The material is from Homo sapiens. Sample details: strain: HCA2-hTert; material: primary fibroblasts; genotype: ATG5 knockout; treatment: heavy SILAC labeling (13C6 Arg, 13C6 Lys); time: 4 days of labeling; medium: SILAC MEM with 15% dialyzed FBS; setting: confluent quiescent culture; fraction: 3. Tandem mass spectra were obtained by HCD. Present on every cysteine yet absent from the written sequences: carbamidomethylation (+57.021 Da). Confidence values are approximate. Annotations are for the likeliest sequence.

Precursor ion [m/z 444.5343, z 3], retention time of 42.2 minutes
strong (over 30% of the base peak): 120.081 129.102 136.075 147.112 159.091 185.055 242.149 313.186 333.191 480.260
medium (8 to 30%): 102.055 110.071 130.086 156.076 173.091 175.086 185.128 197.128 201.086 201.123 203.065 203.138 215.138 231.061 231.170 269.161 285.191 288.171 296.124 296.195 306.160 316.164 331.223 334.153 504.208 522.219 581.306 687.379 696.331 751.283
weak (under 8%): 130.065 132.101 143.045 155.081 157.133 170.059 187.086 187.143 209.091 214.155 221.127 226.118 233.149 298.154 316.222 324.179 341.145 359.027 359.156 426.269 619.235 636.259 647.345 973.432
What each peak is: 120.081 [imm. F], 129.102 [y(1)-18], 130.086 [y(1)-17], 136.075 [imm. Y], 147.112 [y(1)], 159.091 [imm. W], 203.065 [a(2)], 231.061 [b(2)], 316.164 [y(2)-17], 333.191 [y(2)], 341.145 [b(3)-18], 359.156 [b(3)], 480.260 [y(3)], 504.208 [b(4)-18], 522.219 [b(4)], 581.306 [y(4)], 619.235 [b(5)-17], 636.259 [b(5)], 696.331 [y(5)], 751.283 [b(6)], 973.432 [y(7)]
What it could be: {"DDKYNDTFWK": 0.99}
Molecular formula: C61H82N14O20 | Intensity explained: 44% | Cleavages seen: 8 of 9 | Species: Homo sapiens | Order taken from the database: none